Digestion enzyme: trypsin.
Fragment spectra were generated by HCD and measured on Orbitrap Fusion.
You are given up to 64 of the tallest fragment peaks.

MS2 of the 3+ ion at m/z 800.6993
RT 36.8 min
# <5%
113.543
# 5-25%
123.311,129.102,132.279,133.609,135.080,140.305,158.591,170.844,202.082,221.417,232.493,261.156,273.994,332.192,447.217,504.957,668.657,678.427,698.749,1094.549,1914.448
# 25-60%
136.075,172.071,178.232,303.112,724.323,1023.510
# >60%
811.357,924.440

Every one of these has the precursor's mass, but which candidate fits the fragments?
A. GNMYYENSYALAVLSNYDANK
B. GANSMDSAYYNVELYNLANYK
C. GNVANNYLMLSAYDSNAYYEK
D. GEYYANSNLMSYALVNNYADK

The answer is A. Matched b and y fragment ions: 10 for A, 0 for B, 1 for C and 1 for D.

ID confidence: secure
Fragment assignments: 129.10: y1-H2O | 136.08: imm(Y) | 172.07: b2 | 202.08: internal NS | 261.16: y2 | 303.11: b3 | 332.19: y3 | 447.22: y4 | 724.32: y6 | 811.36: y7 | 924.44: y8 | 1023.51: y9 | 1094.55: y10